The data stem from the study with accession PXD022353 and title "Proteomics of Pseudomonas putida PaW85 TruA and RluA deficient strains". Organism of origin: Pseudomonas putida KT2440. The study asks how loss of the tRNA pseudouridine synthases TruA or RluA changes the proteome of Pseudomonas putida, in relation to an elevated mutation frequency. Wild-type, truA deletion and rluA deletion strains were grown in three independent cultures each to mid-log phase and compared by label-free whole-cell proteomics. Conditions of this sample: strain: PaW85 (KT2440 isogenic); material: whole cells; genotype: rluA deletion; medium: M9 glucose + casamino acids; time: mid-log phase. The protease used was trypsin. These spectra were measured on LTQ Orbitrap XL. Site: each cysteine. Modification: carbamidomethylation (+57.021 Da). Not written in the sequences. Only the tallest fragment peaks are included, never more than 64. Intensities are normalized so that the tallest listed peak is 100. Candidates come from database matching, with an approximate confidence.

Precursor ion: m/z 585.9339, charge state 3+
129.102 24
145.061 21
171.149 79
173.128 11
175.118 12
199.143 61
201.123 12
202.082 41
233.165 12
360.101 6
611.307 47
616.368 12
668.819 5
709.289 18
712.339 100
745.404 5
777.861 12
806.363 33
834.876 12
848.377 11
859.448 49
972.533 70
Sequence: SGGMSDDRYQVWQAR (99%)
Chemical formula: C73H110N24O25S
Calculated monoisotopic mass: 1754.7795 Da
Error: +0.2 ppm
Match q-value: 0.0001
Residues whose order the peaks leave open: D7-A14
What each peak is:
- b2, 145.061
- y1, 175.118
- b3, 202.082
- y9++, 611.307
- y10++, 668.819
- y11++, 712.339
- y12++, 777.861
- y13++, 806.363
- y14++, 834.876